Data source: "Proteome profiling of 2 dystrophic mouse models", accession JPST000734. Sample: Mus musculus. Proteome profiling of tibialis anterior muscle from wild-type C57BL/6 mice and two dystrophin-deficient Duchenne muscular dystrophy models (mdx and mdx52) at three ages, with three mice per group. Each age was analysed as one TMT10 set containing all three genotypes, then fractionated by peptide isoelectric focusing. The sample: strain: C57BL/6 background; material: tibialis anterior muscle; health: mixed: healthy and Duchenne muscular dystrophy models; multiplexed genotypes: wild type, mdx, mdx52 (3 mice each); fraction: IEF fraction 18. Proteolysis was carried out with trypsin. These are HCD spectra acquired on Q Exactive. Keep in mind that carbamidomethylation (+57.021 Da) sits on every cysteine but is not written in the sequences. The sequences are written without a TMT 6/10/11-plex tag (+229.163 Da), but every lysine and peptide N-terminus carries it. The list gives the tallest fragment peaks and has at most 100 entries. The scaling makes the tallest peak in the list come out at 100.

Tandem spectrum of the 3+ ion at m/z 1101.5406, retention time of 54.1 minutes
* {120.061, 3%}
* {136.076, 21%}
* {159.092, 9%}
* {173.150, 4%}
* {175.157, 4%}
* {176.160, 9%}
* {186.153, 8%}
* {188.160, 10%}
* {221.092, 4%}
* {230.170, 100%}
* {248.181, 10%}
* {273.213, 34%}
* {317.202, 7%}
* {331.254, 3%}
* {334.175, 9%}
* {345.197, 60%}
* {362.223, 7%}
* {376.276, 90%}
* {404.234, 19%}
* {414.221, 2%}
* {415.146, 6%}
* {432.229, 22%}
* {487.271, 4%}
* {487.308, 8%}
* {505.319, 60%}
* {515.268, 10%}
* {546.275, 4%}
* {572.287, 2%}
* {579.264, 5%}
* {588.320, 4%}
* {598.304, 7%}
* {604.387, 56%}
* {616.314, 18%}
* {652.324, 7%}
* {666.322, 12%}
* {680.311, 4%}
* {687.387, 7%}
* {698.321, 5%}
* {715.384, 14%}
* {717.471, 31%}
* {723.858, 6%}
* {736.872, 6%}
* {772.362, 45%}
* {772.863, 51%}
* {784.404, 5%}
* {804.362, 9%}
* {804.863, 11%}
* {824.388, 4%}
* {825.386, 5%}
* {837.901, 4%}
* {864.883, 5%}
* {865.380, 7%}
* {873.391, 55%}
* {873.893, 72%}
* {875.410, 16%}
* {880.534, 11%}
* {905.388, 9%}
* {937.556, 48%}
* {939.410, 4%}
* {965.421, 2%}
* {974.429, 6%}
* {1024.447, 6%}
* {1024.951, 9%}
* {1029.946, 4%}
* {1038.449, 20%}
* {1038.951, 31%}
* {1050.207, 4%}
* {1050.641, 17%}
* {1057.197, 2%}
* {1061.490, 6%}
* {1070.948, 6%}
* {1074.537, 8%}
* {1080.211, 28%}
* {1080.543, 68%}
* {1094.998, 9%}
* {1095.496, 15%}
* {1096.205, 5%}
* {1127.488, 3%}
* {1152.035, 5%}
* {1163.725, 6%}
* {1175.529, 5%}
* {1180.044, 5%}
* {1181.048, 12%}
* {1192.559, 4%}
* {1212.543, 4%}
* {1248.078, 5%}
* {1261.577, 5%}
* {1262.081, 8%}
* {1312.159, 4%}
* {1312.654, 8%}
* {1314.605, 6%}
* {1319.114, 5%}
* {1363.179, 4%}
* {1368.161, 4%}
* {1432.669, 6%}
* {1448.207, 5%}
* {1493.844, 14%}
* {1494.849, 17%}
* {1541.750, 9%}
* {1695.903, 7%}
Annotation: {"y1": 376.276, "y2": 505.319, "y3": 604.387, "y4": 717.471, "y5": 880.534, "y6": 937.556, "y7": 1050.641, "y8": 1163.725, "y12": 1493.844, "y14": 1695.903, "y21++": 1312.159, "b1": 345.197, "b2": 432.229, "b3": 579.264, "b4": 680.311, "b6": 939.410, "b9++": 698.321, "b11++": 804.362, "b13++": 905.388, "y2-H2O": 487.308, "b2-H2O": 414.221, "b3-CH4SO": 515.268, "b4-CH4SO": 616.314, "b5-CH4SO": 715.384, "b6-CH4SO": 875.410, "b7-CH4SO": 1061.490, "b8-CH4SO": 1175.529, "a1": 317.202, "a2": 404.234, "prec-CH4SO+++": 1080.211, "internal GY": 221.092, "internal IGY": 334.175, "internal PDSD": 415.146, "immonium Y": 136.076, "immonium W": 159.092, "intact tag": 230.170, "b11++ iso1": 804.863, "prec-CH4SO+++ iso1": 1080.543, "y21++ iso1": 1312.654, "y12 iso1": 1494.849}
Suggested sequence: DSM[Oxidation]TVCWNRPDSDGGSEIIGYIVEK (prob. 99%)
Chemical formula: C136[13C]8H226N34[15N]2O48S2; Calculated mass: 3301.6001 Da; Intensity explained: 58%; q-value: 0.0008; Source protein: Titin (Ttn, A2ASS6); Protein's organism: Mus musculus; Precursor neutral mass: 3301.600 Da; Order not fixed by the main ion series: V5-C6, W7-R9, P10-D11, S12-D13, G14-E17